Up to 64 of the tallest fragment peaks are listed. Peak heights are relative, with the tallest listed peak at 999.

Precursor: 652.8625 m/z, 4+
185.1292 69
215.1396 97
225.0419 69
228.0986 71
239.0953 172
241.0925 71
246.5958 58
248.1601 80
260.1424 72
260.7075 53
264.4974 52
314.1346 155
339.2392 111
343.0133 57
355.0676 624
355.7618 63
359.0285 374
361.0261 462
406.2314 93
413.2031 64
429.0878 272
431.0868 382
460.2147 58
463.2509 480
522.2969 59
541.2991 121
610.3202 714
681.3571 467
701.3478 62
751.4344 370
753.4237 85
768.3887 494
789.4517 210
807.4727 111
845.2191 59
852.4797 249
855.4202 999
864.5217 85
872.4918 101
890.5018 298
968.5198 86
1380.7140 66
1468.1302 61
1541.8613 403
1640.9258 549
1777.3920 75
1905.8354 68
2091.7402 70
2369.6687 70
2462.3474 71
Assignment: MKTTLTLTPLKPTDVLSSAFGGTTK
Est. probability: 0.99
Chemical formula: C116H198N28O37S
Theoretical neutral mass: 2607.4193 Da
Backbone bonds with an ion: 15 of 24
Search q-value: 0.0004
Source protein: Uncharacterized protein (NVIE_016740, A0A060HS03)
Location: 902-926
Measured neutral mass: 2607.421 Da
Residues whose order the peaks leave open: M1-K2, T3-L7, L10-K11, P12-D14, G22-T23
Interpreted peaks:
185.1292 69 unassigned
215.1396 97 internal TL
225.0419 69 unassigned
228.0986 71 unassigned
239.0953 172 unassigned
241.0925 71 unassigned
246.5958 58 unassigned
248.1601 80 y2
260.1424 72 b2
260.7075 53 unassigned
264.4974 52 unassigned
314.1346 155 internal PTD
339.2392 111 internal PLK
343.0133 57 unassigned
355.0676 624 unassigned
355.7618 63 unassigned
359.0285 374 unassigned
361.0261 462 unassigned
406.2314 93 y4
413.2031 64 internal PTDV
429.0878 272 unassigned
431.0868 382 unassigned
460.2147 58 unassigned
463.2509 480 y5
522.2969 59 unassigned
541.2991 121 y16+++
610.3202 714 y6
681.3571 467 y7
701.3478 62 unassigned
751.4344 370 unassigned
753.4237 85 unassigned
768.3887 494 y8
789.4517 210 b7
807.4727 111 unassigned
845.2191 59 unassigned
852.4797 249 unassigned
855.4202 999 y9
864.5217 85 unassigned
872.4918 101 b8-H2O
890.5018 298 b8
968.5198 86 unassigned
1380.7140 66 y14
1468.1302 61 unassigned
1541.8613 403 b14
1640.9258 549 b15
1777.3920 75 unassigned
1905.8354 68 unassigned
2091.7402 70 unassigned
2369.6687 70 unassigned
2462.3474 71 b24

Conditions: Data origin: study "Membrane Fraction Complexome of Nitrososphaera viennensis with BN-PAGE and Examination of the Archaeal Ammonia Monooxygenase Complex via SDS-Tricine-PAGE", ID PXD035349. organism=Nitrososphaera viennensis EN76. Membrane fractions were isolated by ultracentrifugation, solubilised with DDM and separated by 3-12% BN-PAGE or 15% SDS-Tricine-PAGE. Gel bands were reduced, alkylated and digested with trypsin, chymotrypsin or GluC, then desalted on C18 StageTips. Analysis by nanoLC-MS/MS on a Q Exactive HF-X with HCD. Recorded for this sample: strain: EN76; material: membrane fraction; medium: freshwater medium with ammonium chloride and pyruvate; setting: continuous bioreactor culture; extract: n-dodecyl-beta-D-maltoside solubilised membrane proteins, gel bands. The proteins had been digested by trypsin. Processing: isotope clusters collapsed and converted to charge 1; other peaks left as measured.